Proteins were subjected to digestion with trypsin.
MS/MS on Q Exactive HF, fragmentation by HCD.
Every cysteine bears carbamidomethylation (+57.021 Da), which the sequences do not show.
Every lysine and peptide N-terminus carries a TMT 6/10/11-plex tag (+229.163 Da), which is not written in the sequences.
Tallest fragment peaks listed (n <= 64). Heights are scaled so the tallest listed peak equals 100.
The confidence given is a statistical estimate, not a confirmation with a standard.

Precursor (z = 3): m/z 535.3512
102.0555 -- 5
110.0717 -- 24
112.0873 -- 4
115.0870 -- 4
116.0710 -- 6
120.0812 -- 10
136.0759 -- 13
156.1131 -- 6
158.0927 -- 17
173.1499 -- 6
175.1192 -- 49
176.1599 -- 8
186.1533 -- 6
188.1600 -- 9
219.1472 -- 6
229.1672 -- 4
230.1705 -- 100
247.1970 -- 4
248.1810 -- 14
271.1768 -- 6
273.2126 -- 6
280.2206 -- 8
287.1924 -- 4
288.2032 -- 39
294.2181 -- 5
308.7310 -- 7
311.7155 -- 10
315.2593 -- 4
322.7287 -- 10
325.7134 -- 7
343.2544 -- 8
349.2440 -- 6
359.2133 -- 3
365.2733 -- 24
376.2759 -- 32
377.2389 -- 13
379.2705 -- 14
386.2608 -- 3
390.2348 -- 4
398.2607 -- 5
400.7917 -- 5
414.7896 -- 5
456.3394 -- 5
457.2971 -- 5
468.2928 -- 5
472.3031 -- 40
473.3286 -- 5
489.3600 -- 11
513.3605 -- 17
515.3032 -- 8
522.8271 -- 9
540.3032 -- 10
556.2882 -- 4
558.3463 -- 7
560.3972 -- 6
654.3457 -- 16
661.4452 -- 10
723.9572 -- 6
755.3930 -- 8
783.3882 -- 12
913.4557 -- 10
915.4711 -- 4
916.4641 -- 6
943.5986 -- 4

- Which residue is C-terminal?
  Lysine [K].

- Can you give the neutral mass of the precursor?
  From (m/z − 1.00728) × 3 we get 1603.032 Da.

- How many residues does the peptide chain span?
  The peptide is 9 residues long.

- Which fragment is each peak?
  376.2759 is y1 +K | 489.3600 is y2 +L | 560.3972 is y3 +A | 661.4452 is y4 +T | 294.2181 is b1 2+ +K | 322.7287 is b2 2+ +G | 379.2705 is b3 2+ +L | 414.7896 is b4 2+ +A | 943.5986 is b5 +D | 472.3031 is b5 2+ | 522.8271 is b6 2+ +T | 558.3463 is b7 2+ +A | 230.1705 is intact tag

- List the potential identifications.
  {"KGLADTALK": "99%"}

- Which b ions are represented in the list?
  b1, b2, b3, b4, b5, b6 and b7.